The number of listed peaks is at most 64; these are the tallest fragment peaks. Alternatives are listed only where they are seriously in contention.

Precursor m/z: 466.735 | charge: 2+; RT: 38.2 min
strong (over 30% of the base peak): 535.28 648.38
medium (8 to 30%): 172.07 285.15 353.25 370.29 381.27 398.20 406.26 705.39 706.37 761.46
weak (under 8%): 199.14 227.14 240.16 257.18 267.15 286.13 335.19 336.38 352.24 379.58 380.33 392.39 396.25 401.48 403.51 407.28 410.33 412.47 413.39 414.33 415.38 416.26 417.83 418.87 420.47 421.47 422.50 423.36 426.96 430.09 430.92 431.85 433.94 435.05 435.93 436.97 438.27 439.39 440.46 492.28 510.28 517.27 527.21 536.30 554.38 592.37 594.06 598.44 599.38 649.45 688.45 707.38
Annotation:
335.19: y2 +C(cam)R
406.26: y3 +A
535.28: y4 +E
648.38: y5 +I
761.46: y6 +L
172.07: b2 +GN
285.15: b3 +L
398.20: b4 +I
598.44: b6 +EA
517.27: y4-18
267.15: b3-18
380.33: b4-18
510.28: b5-17
257.18: a3
370.29: a4
381.27: b4-17 or y6^2
407.28: y3 isotope
536.30: y4 isotope
649.45: y5 isotope
Peptide: GNLIEAC(cam)R
Confidence: 99%
Theoretical neutral mass: 931.4546 Da
Source protein: nicotinate phosphoribosyltransferase (mhp408, Q600P7)
Order taken from the database: G1-N2, C7-R8

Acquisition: Organisms in this study: Mesomycoplasma hyopneumoniae 232 and Mycoplasma feriruminatoris. Sample details: strain: 232; material: cells; medium: Hayflick medium without glucose with 0.5% sodium pyruvate; time: 48 h growth. For digestion, trypsin was used. Measured on LTQ Orbitrap Velos (CID). Expect fragment mass errors of up to 0.5 m/z.